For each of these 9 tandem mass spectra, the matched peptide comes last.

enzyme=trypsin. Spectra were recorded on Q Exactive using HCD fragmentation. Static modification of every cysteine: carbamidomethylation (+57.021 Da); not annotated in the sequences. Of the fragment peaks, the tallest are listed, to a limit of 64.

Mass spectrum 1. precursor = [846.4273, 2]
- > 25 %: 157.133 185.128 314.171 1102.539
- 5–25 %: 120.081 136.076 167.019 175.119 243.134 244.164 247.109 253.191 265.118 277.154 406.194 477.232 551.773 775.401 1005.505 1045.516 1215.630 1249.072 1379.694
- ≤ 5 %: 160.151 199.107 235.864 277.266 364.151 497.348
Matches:
  AIEYLPTEEQLTER	99%
Matched intensity: 74%
Assigned peaks: 136.08 -> imm. Y, 157.13 -> a2, 175.12 -> y1, 185.13 -> b2, 199.11 -> int PT, 243.13 -> int IE, 277.15 -> int YL, 314.17 -> b3, 406.19 -> int IEY, 477.23 -> b4, 551.77 -> y9++, 775.40 -> y6, 1102.54 -> y9, 1215.63 -> y10

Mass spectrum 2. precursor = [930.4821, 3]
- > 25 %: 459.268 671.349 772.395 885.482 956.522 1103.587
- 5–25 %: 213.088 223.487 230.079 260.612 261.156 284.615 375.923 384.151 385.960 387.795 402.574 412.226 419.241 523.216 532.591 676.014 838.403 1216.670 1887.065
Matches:
  ANPDYFAGKPAVDNLIFAITPDANVR	90%
Matched intensity: 67%
Assigned peaks: 213.09 -> int PD, 230.08 -> int DN, 459.27 -> y4, 671.35 -> y6, 772.40 -> y7, 885.48 -> y8, 956.52 -> y9, 1103.59 -> y10, 1216.67 -> y11

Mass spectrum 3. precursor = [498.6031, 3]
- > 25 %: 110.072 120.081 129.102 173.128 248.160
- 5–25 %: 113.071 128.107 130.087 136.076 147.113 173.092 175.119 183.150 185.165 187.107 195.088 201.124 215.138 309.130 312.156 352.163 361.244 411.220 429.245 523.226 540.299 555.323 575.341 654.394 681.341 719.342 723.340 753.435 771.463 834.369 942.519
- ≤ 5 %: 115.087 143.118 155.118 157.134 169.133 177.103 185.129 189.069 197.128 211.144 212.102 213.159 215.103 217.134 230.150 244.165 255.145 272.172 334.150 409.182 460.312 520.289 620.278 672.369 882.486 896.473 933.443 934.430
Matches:
  SIDVHGNPVDVITK	99%
Matched intensity: 61%
Assigned peaks: 110.07 -> imm. H, 129.10 -> y1-H2O, 130.09 -> y1-NH3, 147.11 -> y1, 169.13 -> int PV-CO, 173.13 -> a2, 185.17 -> int VI-CO, 187.11 -> int DV-CO, 195.09 -> int HG, 197.13 -> int PV, 201.12 -> b2, 212.10 -> int NP, 213.16 -> int VI, 215.10 -> int DV, 215.14 -> int IT, 230.15 -> y2-H2O, 248.16 -> y2, 309.13 -> int HGN, 312.16 -> int PVD, 352.16 -> int DVH, 361.24 -> y3, 409.18 -> int DVHG, 460.31 -> y4, 540.30 -> y10++, 575.34 -> y5, 723.34 -> b7, 771.46 -> y7, 942.52 -> y9

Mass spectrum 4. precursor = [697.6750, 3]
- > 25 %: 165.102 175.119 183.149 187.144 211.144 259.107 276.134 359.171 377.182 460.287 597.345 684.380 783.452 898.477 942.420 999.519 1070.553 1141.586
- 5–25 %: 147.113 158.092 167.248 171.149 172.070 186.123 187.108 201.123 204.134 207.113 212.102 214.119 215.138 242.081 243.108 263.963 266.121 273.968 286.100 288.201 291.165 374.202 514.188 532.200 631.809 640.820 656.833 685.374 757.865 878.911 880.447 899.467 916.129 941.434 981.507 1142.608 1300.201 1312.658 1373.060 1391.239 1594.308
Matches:
  FQTLSSDGNAATDVSHATIR	99%
Matched intensity: 63%
Assigned peaks: 158.09 -> y1-NH3, 172.07 -> int GN, 175.12 -> y1, 186.12 -> y3-H2O++, 187.11 -> int VS, 187.14 -> int TL-CO, 201.12 -> int LS, 215.14 -> int TL, 243.11 -> int GNA, 259.11 -> b2-NH3, 276.13 -> b2, 288.20 -> y2, 359.17 -> b3-H2O, 377.18 -> b3, 460.29 -> y4, 597.35 -> y5, 656.83 -> y13++, 684.38 -> y6, 757.87 -> y15++, 783.45 -> y7, 898.48 -> y8, 981.51 -> y9-H2O, 999.52 -> y9, 1070.55 -> y10, 1141.59 -> y11, 1312.66 -> y13

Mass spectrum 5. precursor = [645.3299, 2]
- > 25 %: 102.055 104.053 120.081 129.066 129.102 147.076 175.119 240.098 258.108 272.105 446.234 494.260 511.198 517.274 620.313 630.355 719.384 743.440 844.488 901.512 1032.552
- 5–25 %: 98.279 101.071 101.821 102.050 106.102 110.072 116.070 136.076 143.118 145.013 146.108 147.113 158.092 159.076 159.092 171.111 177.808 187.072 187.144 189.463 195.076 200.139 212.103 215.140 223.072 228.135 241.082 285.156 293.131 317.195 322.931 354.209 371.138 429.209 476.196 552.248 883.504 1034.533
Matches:
  EQMGTLLAEAAR	99%
Matched intensity: 53%
Assigned peaks: 101.07 -> imm. Q, 102.06 -> a1, 104.05 -> imm. M, 158.09 -> y1-NH3, 159.08 -> int GT, 175.12 -> y1, 187.14 -> int TL-CO, 215.14 -> int TL, 240.10 -> b2-H2O, 241.08 -> b2-NH3, 258.11 -> b2, 317.20 -> y3, 371.14 -> b3-H2O, 429.21 -> y4-NH3, 446.23 -> y4, 517.27 -> y5, 630.36 -> y6, 743.44 -> y7, 844.49 -> y8, 883.50 -> y9-H2O, 901.51 -> y9, 1032.55 -> y10

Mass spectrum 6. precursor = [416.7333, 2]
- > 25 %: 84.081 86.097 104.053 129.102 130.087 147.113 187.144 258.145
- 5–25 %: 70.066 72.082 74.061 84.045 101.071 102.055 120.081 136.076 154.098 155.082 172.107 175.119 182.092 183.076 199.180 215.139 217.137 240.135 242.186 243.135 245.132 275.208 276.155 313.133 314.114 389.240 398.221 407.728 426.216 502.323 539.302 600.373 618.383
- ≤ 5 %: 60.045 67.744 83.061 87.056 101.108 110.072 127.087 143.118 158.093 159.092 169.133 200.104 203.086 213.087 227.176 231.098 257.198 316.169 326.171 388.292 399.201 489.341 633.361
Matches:
  QAMIIEK	99%
Matched intensity: 69%
Assigned peaks: 84.05 -> imm. E-H2O, 84.08 -> imm. K-NH3, 86.10 -> imm. L/I, 101.07 -> a1, 101.11 -> imm. K, 102.06 -> imm. E, 104.05 -> imm. M, 129.10 -> y1-H2O, 130.09 -> y1-NH3, 147.11 -> y1, 172.11 -> a2, 182.09 -> b2-H2O, 183.08 -> b2-NH3, 199.18 -> int II-CO, 200.10 -> b2, 203.09 -> int AM, 215.14 -> int IE-CO, 217.14 -> int MI-CO, 227.18 -> int II, 243.14 -> int IE, 245.13 -> int MI, 258.15 -> y2-H2O, 276.16 -> y2, 313.13 -> b3-H2O, 314.11 -> b3-NH3, 316.17 -> int AMI, 389.24 -> y3, 407.73 -> parent-H2O++, 426.22 -> b4-H2O, 502.32 -> y4, 539.30 -> b5-H2O, 633.36 -> y5

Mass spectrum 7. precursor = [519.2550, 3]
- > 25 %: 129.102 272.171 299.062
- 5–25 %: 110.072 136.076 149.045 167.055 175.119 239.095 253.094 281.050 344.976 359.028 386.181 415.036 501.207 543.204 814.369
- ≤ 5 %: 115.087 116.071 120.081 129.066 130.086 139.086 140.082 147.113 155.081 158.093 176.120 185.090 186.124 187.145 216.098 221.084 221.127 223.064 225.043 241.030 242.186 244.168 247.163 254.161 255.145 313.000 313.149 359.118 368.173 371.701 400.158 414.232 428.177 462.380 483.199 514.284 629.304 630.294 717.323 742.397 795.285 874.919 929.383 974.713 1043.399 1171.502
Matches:
  LKTFHDPSQDDPR	99%
Matched intensity: 43%
Assigned peaks: 110.07 -> imm. H, 120.08 -> imm. F, 158.09 -> y1-NH3, 175.12 -> y1, 176.12 -> y1 iso1, 242.19 -> b2, 254.16 -> y2-H2O, 255.15 -> y2-NH3, 272.17 -> y2, 313.15 -> int PSQ, 359.12 -> int QDD, 368.17 -> int TFH-H2O, 371.70 -> b6++, 386.18 -> int TFH, 428.18 -> int DPSQ, 501.21 -> int TFHD, 543.20 -> int PSQDD, 630.29 -> y5, 717.32 -> y6, 742.40 -> b6, 814.37 -> y7, 929.38 -> y8

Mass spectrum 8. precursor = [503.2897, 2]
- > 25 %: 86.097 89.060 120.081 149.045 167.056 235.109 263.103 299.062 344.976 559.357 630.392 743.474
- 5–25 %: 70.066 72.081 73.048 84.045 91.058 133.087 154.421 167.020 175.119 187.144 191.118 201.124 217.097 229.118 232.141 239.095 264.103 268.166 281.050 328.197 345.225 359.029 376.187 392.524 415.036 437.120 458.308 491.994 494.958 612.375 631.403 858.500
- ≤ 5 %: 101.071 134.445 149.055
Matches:
  FDLATILGR	99%
Matched intensity: 44%
Assigned peaks: 86.10 -> imm. L/I, 120.08 -> imm. F, 175.12 -> y1, 201.12 -> int DL-CO, 229.12 -> int DL, 232.14 -> y2, 235.11 -> a2, 263.10 -> b2, 328.20 -> y3-NH3, 345.23 -> y3, 376.19 -> b3, 458.31 -> y4, 559.36 -> y5, 630.39 -> y6, 743.47 -> y7, 858.50 -> y8

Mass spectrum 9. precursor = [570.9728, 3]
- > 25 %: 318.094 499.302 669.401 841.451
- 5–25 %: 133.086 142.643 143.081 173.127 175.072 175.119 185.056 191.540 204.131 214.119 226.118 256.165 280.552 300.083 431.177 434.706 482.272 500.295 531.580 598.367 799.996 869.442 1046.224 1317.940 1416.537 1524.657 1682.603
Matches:
  DSDLIAAALGDAVPQVR	90%
Matched intensity: 63%
Assigned peaks: 143.08 -> int AA, 175.07 -> a2, 175.12 -> y1, 185.06 -> b2-H2O, 214.12 -> int AAA, 226.12 -> int PQ, 256.17 -> int IAA, 300.08 -> b3-H2O, 318.09 -> b3, 431.18 -> b4, 482.27 -> y4-NH3, 499.30 -> y4, 598.37 -> y5, 669.40 -> y6, 841.45 -> y8